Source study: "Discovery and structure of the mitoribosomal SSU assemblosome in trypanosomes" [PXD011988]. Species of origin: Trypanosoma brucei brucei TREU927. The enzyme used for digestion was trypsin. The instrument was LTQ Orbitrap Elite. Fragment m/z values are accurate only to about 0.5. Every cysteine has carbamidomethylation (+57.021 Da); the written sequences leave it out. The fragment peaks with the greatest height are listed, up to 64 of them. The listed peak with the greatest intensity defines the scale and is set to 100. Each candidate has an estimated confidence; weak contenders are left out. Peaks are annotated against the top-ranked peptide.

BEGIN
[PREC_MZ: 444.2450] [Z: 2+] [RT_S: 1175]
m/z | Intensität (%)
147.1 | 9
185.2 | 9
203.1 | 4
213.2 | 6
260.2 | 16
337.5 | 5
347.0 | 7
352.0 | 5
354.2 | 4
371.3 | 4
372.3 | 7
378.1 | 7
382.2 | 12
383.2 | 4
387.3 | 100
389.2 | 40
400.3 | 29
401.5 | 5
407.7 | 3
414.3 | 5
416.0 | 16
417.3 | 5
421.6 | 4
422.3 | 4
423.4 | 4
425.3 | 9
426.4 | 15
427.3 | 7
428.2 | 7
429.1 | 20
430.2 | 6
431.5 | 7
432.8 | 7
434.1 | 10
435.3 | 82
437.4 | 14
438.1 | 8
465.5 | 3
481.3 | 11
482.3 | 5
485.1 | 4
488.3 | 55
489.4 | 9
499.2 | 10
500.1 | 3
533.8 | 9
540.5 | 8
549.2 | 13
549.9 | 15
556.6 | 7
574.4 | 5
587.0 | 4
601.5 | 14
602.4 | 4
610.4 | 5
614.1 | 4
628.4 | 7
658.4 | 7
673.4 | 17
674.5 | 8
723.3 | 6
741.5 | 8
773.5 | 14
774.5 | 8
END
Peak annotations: y1 = 147.1, y2 = 260.2, b5-H2O = 382.2, y7^2 = 387.3, y3 = 389.2, b5 = 400.3, y8^2 = 416.0, precursor-H2O^2 = 435.3, b6-H2O = 481.3, y4 = 488.3, y4 13C = 489.4, b6 = 499.2, b6 13C = 500.1, y5 = 601.5, y5 13C = 602.4, b7-H2O = 610.4, b7 = 628.4, y6 = 658.4, b8-H2O = 723.3, b8 = 741.5, y7 = 773.5, y7 13C = 774.5
Assignment: GGN[+0.9840]GLVELK (almost certain)
Molecular formula: C38H66N10O14 | Monoisotopic mass: 886.4760 Da | Matched intensity: 60% | Cleavages seen: 8 of 8 | Protein: G domain-containing protein (Tb11.03.0660, Q387K3) | Protein's organism: Trypanosoma brucei | Observed mass: 886.475 Da